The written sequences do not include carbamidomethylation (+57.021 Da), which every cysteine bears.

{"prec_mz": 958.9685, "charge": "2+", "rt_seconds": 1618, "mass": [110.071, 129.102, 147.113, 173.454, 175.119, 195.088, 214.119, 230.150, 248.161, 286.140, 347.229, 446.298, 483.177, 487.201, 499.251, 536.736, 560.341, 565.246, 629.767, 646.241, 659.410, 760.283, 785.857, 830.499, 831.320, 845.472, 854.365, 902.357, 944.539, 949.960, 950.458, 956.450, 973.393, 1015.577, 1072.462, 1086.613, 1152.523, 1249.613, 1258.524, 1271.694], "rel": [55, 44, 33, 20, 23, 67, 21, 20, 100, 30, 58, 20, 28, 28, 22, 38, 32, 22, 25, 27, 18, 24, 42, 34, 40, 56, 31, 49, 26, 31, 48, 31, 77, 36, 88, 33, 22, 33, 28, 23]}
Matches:
1. HGCQYNAAAVGEVNVVTK | confident, 99%
Precursor neutral mass: 1915.922 Da
Fragment annotation:
147.113,y1
248.161,y2
347.229,y3
446.298,y4
560.341,y5
659.410,y6
845.472,y8
944.539,y9
1015.577,y10
1086.613,y11
1271.694,y13
195.088,b2
483.177,b4
646.241,b5
760.283,b6
831.320,b7
902.357,b8
973.393,b9
487.201,b9++
1072.462,b10
536.736,b10++
565.246,b11++
1258.524,b12
629.767,b12++
785.857,b15++
129.102,y1-H2O
230.150,y2-H2O
949.960,precursor-H2O++
950.458,precursor-NH3++
214.119,internal VN
286.140,internal VGE
110.071,immonium H

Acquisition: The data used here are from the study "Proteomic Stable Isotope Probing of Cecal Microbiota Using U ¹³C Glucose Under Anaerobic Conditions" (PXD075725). Sample conditions: organism: mouse cecal microbiota; treatment: 100% U-13C glucose labelling; medium: deoxygenated M9 medium with 0.3 g/L sodium thioglycolate; setting: anaerobic incubation. The protease here was trypsin. Data were collected with HCD fragmentation on Orbitrap Fusion Lumos.